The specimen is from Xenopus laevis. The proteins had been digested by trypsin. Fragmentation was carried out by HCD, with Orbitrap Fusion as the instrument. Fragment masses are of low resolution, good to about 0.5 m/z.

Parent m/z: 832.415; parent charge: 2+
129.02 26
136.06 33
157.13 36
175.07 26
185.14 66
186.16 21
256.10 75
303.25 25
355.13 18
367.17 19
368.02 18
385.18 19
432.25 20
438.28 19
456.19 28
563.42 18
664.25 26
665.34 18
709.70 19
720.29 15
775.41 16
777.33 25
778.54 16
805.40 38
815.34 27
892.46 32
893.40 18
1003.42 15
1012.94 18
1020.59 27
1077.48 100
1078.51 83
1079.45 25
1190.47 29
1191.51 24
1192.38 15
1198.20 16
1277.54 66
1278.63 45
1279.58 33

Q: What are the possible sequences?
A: AIAMSLGQDITMEQR
Est. probability: 90%
Not ruled out: -

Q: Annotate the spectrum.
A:
* 175.07 = y1+
* 303.25 = y2+
* 432.25 = y3+
* 563.42 = y4+
* 664.25 = y5+
* 777.33 = y6+
* 892.46 = y7+
* 1020.59 = y8+
* 1077.48 = y9+
* 1190.47 = y10+
* 1277.54 = y11+
* 185.14 = b2+
* 256.10 = b3+
* 1003.42 = y8-NH3+
* 456.19 = b5-H2O+
* 157.13 = a2+
* 893.40 = y7+ M+1
* 1078.51 = y9+ M+1
* 1191.51 = y10+ M+1
* 1278.63 = y11+ M+1